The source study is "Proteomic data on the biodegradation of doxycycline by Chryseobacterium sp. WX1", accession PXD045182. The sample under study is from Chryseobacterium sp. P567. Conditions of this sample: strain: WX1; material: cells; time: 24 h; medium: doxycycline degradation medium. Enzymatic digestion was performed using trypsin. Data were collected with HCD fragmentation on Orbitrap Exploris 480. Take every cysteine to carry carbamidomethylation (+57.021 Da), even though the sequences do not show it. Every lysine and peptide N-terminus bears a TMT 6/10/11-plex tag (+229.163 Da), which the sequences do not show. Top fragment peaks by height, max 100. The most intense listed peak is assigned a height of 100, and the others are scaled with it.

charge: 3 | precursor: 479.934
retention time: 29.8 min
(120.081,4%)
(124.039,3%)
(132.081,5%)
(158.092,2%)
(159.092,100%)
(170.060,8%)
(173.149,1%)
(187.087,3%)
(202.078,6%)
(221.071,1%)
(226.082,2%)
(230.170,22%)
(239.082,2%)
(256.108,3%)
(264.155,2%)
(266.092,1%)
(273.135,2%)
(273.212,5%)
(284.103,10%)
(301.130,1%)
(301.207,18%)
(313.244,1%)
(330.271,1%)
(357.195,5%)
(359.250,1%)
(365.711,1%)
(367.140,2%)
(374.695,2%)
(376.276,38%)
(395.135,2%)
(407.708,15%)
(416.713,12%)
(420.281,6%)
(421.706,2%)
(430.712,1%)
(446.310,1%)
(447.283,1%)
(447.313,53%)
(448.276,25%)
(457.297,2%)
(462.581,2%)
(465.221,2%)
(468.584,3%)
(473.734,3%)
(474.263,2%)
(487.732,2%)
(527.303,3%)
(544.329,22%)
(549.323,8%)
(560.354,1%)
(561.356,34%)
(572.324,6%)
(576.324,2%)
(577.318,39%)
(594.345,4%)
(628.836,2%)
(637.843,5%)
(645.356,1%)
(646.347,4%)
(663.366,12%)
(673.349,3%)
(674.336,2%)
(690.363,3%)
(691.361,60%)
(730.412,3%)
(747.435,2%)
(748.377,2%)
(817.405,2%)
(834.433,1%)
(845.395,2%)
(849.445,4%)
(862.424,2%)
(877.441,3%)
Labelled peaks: 159.092 is Imm-W, 691.361 is b4, 447.313 is y2, 577.318 is b3, 376.276 is y1, 561.356 is y3, 448.276 is b2, 230.170 is intact tag, 544.329 is y3-NH3, 301.207 is b1, 663.366 is a4, 549.323 is a3, 420.281 is a2, 273.212 is a1, 120.081 is Imm-F, 849.445 is a5, 730.412 is y4-NH3, 877.441 is b5, 673.349 is b4-H2O, 474.263 is precursor-NH3+++, 674.336 is b4-NH3, 747.435 is y4, 273.135 is internal-NW-CO, 301.130 is internal-NW, 365.711 is y4-NH3++, 359.250 is y1-NH3
Putative peptide: AFENWNAK
Probability: 99%
Mods: only the fixed ones | Theoretical neutral mass: 1436.7818 Da | Intensity explained: 75%